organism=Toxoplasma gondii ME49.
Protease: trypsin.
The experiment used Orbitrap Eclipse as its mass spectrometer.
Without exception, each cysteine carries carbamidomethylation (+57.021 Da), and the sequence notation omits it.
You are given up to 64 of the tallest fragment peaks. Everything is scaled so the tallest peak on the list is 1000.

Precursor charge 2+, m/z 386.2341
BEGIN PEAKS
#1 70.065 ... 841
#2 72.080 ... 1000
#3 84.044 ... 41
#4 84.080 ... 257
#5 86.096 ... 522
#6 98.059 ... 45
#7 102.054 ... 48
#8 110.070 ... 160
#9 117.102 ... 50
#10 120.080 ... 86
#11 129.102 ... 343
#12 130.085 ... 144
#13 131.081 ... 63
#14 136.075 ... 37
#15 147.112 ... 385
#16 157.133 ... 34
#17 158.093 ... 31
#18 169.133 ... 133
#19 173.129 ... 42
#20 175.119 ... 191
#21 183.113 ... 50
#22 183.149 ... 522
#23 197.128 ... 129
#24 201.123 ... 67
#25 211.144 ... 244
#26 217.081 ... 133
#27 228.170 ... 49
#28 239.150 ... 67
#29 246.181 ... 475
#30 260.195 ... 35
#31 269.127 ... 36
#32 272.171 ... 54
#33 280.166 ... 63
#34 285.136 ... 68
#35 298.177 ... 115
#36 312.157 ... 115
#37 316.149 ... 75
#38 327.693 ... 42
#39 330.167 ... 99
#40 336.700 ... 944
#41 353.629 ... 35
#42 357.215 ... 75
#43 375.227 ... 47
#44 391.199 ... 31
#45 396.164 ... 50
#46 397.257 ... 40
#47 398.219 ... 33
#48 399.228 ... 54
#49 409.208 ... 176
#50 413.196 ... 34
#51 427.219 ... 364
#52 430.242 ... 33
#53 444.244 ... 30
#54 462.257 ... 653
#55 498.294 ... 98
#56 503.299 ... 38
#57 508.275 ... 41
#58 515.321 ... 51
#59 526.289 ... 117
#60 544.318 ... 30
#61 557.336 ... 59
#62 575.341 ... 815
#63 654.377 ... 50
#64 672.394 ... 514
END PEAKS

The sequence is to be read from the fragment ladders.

Charge 2+ and m/z 386.2341 put the neutral mass of the precursor at 770.454 Da.

Starting from water plus a proton (19.018), the y series reads from the C-terminus:
y1 147.112: +128.094 = K
y2 246.181: +99.069 = V
y3 375.227: +129.046 = E
y4 462.257: +87.030 = S
y5 575.341: +113.084 = L/I
y6 672.394: +97.053 = P
From the final y ion to the full peptide (MH+): 99.07 = V

In the b series, reading runs from the N-terminus and begins at a proton (1.007):
b2 197.128: +196.121 = possibly P + V
b? 526.289: +329.161 = a gap (residues unknown)
Taking water and the last b ion from MH+ leaves 227.16 = possibly K + V

Peptide: VPLSEVK | calculated mass: 770.454 Da. The steps do not tell L from I, so the letters chosen there are not shown by the ladders.

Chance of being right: 0.99
Annotation: 147.112 is y1, 246.181 is y2, 375.227 is y3, 462.257 is y4, 575.341 is y5, 672.394 is y6, 336.700 is y6++, 197.128 is b2, 526.289 is b5, 129.102 is y1-H2O, 130.085 is y1-NH3, 228.170 is y2-H2O, 357.215 is y3-H2O, 444.244 is y4-H2O, 557.336 is y5-H2O, 654.377 is y6-H2O, 327.693 is y6-H2O++, 508.275 is b5-H2O, 169.133 is a2, 498.294 is a5, 173.129 is internal LS-CO, 183.113 is internal LS-H2O, 183.149 is internal PL-CO, 201.123 is internal LS, 211.144 is internal PL, 217.081 is internal SE, 280.166 is internal PLS-H2O, 298.177 is internal PLS, 312.157 is internal LSE-H2O, 316.149 is internal SEV, 330.167 is internal LSE, 427.219 is internal PLSE, 70.065 is imm. P, 72.080 is imm. V, 84.044 is imm. E-H2O, 84.080 is imm. K-NH3, 86.096 is imm. L/I, 102.054 is imm. E